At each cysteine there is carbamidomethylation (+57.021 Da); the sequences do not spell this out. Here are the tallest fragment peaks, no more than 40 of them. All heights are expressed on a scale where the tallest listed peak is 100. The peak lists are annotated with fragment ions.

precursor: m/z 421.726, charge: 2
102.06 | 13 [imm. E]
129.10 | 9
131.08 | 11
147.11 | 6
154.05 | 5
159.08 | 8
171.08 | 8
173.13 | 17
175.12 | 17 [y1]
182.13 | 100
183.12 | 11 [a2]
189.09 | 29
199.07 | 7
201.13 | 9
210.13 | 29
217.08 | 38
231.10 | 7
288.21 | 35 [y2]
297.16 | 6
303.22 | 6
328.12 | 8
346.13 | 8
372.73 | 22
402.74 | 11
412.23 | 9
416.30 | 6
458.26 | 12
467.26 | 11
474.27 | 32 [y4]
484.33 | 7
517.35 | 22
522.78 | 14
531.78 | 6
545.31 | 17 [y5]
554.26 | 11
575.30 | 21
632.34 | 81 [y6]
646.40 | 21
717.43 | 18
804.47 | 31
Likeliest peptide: (pyro)-QVSAGELR - 99%
Backbone bonds with an ion: 5 of 7
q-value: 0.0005
Stretches of unproven order: Q1-V2, G5-E6
Probable co-eluting peptide: LSEESAETLRK, 3+, precursor 421.56. Ions: 147.11 = y1 | 201.13 = b2 | 303.22 = y2 | 416.30 = y3 | 517.35 = y4 | 646.40 = y5 | 717.43 = y6 | 804.47 = y7

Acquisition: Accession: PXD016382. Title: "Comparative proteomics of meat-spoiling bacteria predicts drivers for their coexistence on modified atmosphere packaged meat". Recorded for this sample: material: bacterial cells; medium: meat simulation medium; time: exponential growth phase. Digest: trypsin. Instrument: Q Exactive HF-X (fragmentation by HCD).